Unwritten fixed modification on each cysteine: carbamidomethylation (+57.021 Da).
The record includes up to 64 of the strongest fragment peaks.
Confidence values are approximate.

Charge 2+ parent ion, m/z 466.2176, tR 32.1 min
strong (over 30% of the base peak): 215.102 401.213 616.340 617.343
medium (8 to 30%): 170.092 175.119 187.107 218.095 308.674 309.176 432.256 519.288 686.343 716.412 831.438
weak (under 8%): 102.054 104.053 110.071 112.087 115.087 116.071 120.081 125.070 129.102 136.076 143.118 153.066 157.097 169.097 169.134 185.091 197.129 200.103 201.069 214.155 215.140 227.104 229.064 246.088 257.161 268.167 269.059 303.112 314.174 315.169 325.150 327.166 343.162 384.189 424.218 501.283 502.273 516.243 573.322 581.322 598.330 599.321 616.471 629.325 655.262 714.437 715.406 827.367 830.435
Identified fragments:
401.21,y3
175.12,y1
686.34,y6
218.10,a2
104.05,immonium M
246.09,b2
384.19,y3-NH3
516.24,y4
629.33,y5
229.06,b2-NH3
303.11,b3
102.05,immonium E
112.09,immonium R-NH3
315.17,y5 2+
Suggested sequence: NMGLDPER
Certainty: 0.98
PTMs: none
Elemental formula: C37H62N12O14S
Monoisotopic mass: 930.4229 Da
Error: -2.4 ppm
Cleavages seen: 5 of 7
From protein: Phenylalanine--tRNA ligase alpha subunit (pheS, Q1LP76)
Location: 298-305
Protein's organism: Cupriavidus metallidurans
Precursor neutral mass: 930.421 Da

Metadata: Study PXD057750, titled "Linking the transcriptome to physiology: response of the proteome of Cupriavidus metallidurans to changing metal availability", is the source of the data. The sample is from Cupriavidus metallidurans CH34. Conditions of this sample: medium: Tris-buffered mineral salt medium with sodium gluconate. Proteins were digested with trypsin. The spectra come from Orbitrap Exploris 480, and fragmentation was by HCD.